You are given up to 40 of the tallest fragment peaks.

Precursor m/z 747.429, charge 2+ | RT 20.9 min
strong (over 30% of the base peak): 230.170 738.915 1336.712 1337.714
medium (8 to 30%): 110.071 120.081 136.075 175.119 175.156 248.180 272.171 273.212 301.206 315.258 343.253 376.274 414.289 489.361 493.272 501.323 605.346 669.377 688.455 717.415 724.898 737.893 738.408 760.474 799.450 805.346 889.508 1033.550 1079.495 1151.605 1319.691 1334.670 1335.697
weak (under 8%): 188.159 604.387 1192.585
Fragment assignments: 175.119 (y1); 272.171 (y2); 760.474 (y4); 889.508 (y5); 1151.605 (y7); 343.253 (b1); 605.346 (b3); 315.258 (a1); 738.915 (precursor-NH3++); 120.081 (F immonium); 230.170 (cleaved tag)
Rank 1: [+229.1629]-LFDEMK[+229.1629]PR
Est. probability: 99%
Modifications: a TMT 6/10/11-plex tag on the N-terminus and a TMT 6/10/11-plex tag on K6
Formula: C62[13C]8H114N14[15N]2O17S
Explained intensity: 39%
Backbone bonds with an ion: 5 of 7
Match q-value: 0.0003
Source protein: NADPH-dependent 7-cyano-7-deazaguanine reductase (queF, A0A222ET36)
Residues: 102-109
Species: Qipengyuania flava
Observed mass: 1492.843 Da

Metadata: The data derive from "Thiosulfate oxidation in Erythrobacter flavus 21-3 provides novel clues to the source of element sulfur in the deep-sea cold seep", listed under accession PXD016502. Biological source: Qipengyuania flava. Experimental condition: strain: 21-3; genome: CP032228; material: cells; genotype: wild type; medium: 2216E marine broth in artificial seawater. The enzyme used for digestion was trypsin. MS/MS on Q Exactive Plus, fragmentation by HCD.